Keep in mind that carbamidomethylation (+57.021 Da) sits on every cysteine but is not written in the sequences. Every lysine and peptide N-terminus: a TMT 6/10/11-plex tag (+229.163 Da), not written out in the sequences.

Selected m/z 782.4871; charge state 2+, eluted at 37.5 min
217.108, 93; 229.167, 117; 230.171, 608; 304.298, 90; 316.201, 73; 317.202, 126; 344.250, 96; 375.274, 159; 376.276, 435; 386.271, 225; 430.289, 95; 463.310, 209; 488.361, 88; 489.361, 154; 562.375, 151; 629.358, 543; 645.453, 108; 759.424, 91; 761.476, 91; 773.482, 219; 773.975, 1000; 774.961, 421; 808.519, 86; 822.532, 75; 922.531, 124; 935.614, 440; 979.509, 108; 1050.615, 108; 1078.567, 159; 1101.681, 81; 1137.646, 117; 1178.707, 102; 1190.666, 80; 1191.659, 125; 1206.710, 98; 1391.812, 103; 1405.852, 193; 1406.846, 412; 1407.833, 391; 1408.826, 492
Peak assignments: 230.171 [whole tag], 376.276 [y1], 386.271 [b1], 463.310 [y2], 562.375 [y3], 629.358 [b3], 773.482 [precursor-H2O++], 773.975 [precursor-NH3++], 822.532 [y5], 935.614 [y6], 1178.707 [y8]
Candidate: RQDLFIVSK (0.99)
Mods: only the fixed ones
Molecular formula: C66[13C]8H124N16[15N]2O18
Intensity explained: 47%
Bonds covered: 6 of 8
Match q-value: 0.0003

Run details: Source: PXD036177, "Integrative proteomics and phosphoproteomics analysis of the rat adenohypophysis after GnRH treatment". Taxonomy: Rattus norvegicus. Conditions of this sample: material: adenohypophysis; multiplexed conditions: negative control and GnRH (gonadorelin) treated. Protease: trypsin. Fragmentation: HCD; instrument: Q Exactive HF.